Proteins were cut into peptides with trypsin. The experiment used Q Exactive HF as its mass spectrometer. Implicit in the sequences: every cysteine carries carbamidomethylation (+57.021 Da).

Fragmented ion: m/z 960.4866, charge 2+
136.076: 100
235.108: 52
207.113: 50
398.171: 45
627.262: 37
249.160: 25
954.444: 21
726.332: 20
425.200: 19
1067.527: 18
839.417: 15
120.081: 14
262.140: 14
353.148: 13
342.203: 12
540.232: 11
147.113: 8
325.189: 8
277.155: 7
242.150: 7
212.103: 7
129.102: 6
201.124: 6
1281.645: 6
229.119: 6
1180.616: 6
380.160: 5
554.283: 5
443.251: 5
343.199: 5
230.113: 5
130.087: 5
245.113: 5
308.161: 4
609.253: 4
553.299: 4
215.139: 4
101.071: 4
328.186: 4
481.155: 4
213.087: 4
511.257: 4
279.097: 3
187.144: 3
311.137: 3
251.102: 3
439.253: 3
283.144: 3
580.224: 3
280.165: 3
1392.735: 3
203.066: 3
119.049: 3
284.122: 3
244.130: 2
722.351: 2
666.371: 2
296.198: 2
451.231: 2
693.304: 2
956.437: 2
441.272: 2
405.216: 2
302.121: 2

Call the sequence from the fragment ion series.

From precursor m/z 960.4866 and charge 2+, the neutral mass comes to 1918.959 Da.

y ladder (C-terminus first), start = water + proton (19.018):
y1 147.113: +128.095 = K
y2 262.140: +115.027 = D
y3 425.200: +163.060 = Y
y4 540.232: +115.032 = D
y5 627.262: +87.030 = S
y6 726.332: +99.070 = V
y7 839.417: +113.085 = L/I
y8 954.444: +115.027 = D
y9 1067.527: +113.083 = L/I
y10 1180.616: +113.089 = L/I
MH+ exceeds the last y ion by 739.35, corresponding to a stretch that the mass alone does not identify

b fragments, read from the N-terminus, starting with one proton (1.007):
b2 235.108: +234.101 = tentatively A + Y, or F + S, or H + P, order unknown
b3 398.171: +163.063 = Y
b4 511.257: +113.086 = L/I

Given the precursor mass, the b ion at 511.257 and the y ion at 1180.616 break bonds that are 229.10 apart: tentatively Q + T, order unknown

From these steps alone: [234.101 Da]YL[229.10 Da]LLDLVSDYDK. L is written for L/I.

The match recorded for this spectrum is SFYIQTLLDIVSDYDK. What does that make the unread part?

SF weighs 234.100, for the gap of 234.101.
QT weighs 229.106, for the gap of 229.10.
Calculated mass 1918.956 Da; observed 1918.959 Da.

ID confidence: 0.99
Explained peaks: 147.113 (y1), 262.140 (y2), 425.200 (y3), 540.232 (y4), 627.262 (y5), 726.332 (y6), 839.417 (y7), 954.444 (y8), 1067.527 (y9), 1180.616 (y10), 235.108 (b2), 398.171 (b3), 511.257 (b4), 129.102 (y1-H2O), 130.087 (y1-NH3), 244.130 (y2-H2O), 245.113 (y2-NH3), 609.253 (y5-H2O), 380.160 (b3-H2O), 722.351 (b6-H2O), 207.113 (a2), 187.144 (int TL-CO), 201.124 (int LD-CO), 203.066 (int SD), 212.103 (int QT-H2O), 215.139 (int TL), 229.119 (int LD), 230.113 (int QT), 242.150 (int IQ), 249.160 (int YI-CO), 251.102 (int DY-CO), 277.155 (int YI), 279.097 (int DY), 283.144 (int FY-CO), 311.137 (int FY), 325.189 (int IQT-H2O), 328.186 (int DIV), 342.203 (int LLD), 343.199 (int IQT), 405.216 (int YIQ), 441.272 (int LDIV), 443.251 (int TLLD), 481.155 (int SDYD), 101.071 (Imm-Q), 120.081 (Imm-F), 136.076 (Imm-Y)